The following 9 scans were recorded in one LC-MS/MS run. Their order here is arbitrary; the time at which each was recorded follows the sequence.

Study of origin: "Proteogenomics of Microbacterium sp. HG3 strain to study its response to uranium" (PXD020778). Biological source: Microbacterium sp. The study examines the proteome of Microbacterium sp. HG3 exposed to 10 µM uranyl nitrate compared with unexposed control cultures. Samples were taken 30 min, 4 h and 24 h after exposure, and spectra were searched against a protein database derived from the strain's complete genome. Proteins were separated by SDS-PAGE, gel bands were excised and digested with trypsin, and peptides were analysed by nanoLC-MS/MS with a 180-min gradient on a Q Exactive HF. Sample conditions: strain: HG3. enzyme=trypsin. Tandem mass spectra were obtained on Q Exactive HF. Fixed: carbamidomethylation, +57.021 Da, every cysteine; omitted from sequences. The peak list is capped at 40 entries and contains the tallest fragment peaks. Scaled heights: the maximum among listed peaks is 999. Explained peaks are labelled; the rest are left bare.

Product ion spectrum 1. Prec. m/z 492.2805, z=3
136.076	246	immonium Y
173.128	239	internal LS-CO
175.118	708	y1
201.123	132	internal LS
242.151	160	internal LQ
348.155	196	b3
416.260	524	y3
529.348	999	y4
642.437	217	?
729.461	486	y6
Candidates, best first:
1. SPYVDALSLLQLR (99%)
tR = 104.5 min

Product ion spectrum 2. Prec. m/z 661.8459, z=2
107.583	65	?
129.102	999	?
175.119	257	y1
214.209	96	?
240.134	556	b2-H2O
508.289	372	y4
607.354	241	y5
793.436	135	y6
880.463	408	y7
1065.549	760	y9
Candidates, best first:
1. EKGQSWVSFVR (99%)
tR = 44.7 min

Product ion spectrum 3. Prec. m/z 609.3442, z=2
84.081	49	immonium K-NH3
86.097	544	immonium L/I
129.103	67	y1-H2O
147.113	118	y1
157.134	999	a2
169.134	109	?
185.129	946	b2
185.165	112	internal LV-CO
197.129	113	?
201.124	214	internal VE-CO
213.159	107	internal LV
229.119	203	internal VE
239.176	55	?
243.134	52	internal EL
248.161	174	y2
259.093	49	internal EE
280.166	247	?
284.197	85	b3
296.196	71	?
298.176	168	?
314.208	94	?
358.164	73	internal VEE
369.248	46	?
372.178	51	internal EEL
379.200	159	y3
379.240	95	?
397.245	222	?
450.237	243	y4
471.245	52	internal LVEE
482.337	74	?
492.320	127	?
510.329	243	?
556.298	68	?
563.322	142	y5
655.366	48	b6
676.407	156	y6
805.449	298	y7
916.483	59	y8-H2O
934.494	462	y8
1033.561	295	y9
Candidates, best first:
1. ALVEELLAMTK (99%)
tR = 98.9 min

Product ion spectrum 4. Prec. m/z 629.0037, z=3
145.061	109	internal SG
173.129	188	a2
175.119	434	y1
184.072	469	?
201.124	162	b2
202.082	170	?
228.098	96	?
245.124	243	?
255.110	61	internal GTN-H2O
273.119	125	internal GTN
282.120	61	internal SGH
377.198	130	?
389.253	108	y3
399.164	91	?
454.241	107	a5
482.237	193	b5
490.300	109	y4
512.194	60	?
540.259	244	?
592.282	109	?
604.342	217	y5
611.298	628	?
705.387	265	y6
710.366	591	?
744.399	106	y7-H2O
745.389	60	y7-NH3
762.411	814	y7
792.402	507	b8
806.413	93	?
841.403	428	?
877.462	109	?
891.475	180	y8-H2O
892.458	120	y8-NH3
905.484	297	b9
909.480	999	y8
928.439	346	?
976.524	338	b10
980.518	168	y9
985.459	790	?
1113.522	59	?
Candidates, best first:
1. VTSGHPVNLAFGTNTTLR (99%)
tR = 43.2 min

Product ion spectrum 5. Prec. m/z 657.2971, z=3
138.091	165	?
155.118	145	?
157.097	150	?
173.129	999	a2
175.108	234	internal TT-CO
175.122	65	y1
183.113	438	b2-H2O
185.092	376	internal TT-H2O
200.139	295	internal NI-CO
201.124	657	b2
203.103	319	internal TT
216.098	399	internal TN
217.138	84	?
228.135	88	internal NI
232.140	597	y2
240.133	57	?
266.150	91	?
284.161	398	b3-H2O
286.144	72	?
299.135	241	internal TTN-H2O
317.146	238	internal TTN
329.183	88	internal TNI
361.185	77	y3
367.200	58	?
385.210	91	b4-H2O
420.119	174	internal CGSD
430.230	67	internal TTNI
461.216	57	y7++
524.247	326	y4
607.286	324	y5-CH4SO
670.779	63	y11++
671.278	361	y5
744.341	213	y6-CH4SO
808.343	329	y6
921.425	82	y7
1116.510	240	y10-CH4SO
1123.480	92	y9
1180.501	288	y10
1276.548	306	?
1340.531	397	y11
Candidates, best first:
1. VTTTNICGSDLHM[Oxidation]YEGR (99%)
tR = 30.8 min

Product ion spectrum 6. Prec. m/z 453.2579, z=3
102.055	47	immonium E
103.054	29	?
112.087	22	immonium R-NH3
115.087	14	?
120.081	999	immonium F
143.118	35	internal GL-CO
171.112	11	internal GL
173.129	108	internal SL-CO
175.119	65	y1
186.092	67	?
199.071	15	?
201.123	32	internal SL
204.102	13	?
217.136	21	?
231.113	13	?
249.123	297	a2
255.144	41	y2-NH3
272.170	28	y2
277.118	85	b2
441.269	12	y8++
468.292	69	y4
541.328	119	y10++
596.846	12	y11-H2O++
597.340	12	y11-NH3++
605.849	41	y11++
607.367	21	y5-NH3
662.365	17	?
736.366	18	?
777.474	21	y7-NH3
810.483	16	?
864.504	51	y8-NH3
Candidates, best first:
1. FESLSGLRPVPR (99%)
tR = 39.1 min

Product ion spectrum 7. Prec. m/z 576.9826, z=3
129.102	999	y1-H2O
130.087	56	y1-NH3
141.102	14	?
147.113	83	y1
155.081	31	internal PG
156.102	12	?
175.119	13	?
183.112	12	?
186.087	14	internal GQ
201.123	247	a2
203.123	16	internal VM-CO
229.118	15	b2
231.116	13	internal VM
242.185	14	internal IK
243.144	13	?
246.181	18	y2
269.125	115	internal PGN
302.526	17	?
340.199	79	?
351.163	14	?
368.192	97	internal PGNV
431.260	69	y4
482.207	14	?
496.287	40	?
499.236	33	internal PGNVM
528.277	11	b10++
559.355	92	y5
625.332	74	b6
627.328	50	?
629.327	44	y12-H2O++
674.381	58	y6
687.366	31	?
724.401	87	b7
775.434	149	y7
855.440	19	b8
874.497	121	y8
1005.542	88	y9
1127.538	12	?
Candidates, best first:
1. DIKPGNVMVTDKGQVK (99%)
tR = 19.8 min

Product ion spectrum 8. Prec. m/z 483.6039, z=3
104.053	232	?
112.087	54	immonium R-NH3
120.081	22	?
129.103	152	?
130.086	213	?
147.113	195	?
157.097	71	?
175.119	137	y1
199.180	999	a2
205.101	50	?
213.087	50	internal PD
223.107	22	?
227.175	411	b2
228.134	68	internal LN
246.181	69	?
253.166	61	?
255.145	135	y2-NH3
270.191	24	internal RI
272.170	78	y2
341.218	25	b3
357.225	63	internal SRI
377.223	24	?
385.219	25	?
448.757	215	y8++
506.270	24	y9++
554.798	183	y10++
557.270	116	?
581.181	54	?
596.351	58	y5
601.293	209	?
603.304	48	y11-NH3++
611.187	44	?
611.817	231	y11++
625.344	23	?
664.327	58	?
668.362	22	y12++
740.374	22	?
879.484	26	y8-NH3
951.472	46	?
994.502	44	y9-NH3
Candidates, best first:
1. LLNPDGSRIPNPR (85%)
2. ILNPDGSRIPNPR (10%)
I/L variants: identical fragment masses.
tR = 25.0 min

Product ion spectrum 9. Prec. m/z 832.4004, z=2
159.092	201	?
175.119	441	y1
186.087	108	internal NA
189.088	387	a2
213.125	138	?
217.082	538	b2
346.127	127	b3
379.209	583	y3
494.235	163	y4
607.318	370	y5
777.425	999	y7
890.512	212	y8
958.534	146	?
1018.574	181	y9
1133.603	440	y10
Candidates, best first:
1. SEENADQIGIIDGFR (99%)
tR = 71.8 min